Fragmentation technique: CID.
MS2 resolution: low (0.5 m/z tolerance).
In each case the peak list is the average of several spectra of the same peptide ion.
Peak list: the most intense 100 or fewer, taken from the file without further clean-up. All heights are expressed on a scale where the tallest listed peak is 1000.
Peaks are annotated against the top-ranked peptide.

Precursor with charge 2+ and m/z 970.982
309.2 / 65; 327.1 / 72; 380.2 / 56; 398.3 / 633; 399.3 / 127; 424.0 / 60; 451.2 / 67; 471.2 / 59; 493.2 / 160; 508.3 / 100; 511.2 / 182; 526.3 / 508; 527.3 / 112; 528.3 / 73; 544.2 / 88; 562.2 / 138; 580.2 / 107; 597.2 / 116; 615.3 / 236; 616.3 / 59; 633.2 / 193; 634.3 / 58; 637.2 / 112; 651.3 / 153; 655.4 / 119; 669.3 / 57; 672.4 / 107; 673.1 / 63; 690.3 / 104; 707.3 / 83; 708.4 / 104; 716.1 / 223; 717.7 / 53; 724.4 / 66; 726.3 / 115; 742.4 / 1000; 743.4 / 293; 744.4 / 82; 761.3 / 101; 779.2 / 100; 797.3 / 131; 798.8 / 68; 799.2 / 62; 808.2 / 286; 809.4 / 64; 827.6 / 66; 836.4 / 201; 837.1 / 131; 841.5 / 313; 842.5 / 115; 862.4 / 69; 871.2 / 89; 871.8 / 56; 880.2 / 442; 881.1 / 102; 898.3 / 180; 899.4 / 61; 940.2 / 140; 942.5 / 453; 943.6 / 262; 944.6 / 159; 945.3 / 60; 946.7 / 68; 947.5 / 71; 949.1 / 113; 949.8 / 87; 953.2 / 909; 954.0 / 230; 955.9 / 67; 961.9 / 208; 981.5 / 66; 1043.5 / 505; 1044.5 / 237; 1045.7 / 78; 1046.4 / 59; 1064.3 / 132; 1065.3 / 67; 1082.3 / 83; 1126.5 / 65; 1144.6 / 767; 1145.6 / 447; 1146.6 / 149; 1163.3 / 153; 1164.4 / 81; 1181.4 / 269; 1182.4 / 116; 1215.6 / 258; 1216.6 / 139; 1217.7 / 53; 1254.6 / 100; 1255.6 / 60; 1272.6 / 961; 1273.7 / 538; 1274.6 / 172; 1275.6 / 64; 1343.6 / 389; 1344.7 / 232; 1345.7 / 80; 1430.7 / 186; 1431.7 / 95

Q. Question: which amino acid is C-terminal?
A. The residue is lysine (K).

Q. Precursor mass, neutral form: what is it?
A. The neutral mass is 1939.949 Da, from (m/z − 1.00728) × 2.

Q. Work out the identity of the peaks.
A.
- y4, 398.3
- y5 +K, 526.3
- y6 +E, 655.4
- y7 +S, 742.4
- y8 +V, 841.5
- y9 +T, 942.5
- y10 +T, 1043.5
- y11 +T, 1144.6
- y12 +A, 1215.6
- y13 +G, 1272.6
- y14 +A, 1343.6
- y14 2+, 672.4
- y15 +S, 1430.7
- y15 2+, 716.1
- y18 2+ +GPS, 836.4
- y19 2+ +S, 880.2
- b4, 327.1
- b6 +PS, 511.2
- b8 +SA, 669.3
- b9 +G, 726.3
- b10 +A, 797.3
- b11 +T, 898.3
- y4-H2O, 380.2
- y5-H2O, 508.3
- y7-H2O, 724.4
- y11-H2O, 1126.5
- y13-H2O, 1254.6
- b4-H2O, 309.2
- b6-H2O, 493.2
- b7-H2O, 580.2
- b8-H2O, 651.3
- b12-H2O, 981.5
- precursor-H2O 2+, 961.9
- y4 M+1, 399.3
- y5 M+1, 527.3
- y7 M+1, 743.4
- y8 M+1, 842.5
- b11 M+1, 899.4
- y9 M+1, 943.6
- y10 M+1, 1044.5
- y11 M+1, 1145.6
- y12 M+1, 1216.6
- y13 M+1, 1273.7
- y14 M+1, 1344.7
- y15 M+1, 1431.7

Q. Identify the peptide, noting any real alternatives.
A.
1. Q[Gln->pyro-Glu]ASGPSSAGATTTVSEKPGPK	0.99

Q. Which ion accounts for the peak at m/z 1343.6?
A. m/z 1343.6 is y14: the last 14 residues (AGATTTVSEKPGPK), charge 1+.

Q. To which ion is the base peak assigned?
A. m/z 742.4 represents y7, namely the last 7 residues (SEKPGPK), charge 1+.

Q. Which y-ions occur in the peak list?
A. y4, y5, y6, y7, y8, y9, y10, y11, y12, y13, y14, y15, y18 and y19.